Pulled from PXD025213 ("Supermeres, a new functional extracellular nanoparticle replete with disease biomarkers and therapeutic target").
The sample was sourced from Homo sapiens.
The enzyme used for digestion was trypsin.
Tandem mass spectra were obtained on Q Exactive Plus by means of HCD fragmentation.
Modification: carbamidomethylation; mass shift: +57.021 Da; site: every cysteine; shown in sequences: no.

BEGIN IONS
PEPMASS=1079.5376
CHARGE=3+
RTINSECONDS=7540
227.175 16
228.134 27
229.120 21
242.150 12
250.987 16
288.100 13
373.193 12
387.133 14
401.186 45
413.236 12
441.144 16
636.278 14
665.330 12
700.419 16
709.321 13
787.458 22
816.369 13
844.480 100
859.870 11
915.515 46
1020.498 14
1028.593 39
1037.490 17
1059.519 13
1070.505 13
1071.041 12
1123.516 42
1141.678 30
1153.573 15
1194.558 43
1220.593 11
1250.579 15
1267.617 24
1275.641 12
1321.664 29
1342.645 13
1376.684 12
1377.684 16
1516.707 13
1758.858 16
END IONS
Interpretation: YADREDM(+15.99)IIM(+15.99)FVDSYDVILAGSPTELLK (fairly high)
Modifications: oxidation on M7 and oxidation on M10 | Chemical formula: C144H226N32O48S2 | Calculated monoisotopic mass: 3235.5669 Da | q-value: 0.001 | From protein: Multifunctional procollagen lysine hydroxylase and glycosyltransferase LH3 (PLOD3, O60568) | Residues whose order the peaks leave open: Y1-I9, M10-F11, Y15-V17, P23-K28
Fragment assignments: 700.419 y6 | 787.458 y7 | 844.480 y8 | 915.515 y9 | 1028.593 y10 | 1141.678 y11 | 1123.516 b9 | 709.321 b11(2+) | 1516.707 b12 | 816.369 b13(2+) | 859.870 b14(2+) | 1059.519 b9-CH4SO | 227.175 II internal | 242.150 LAG internal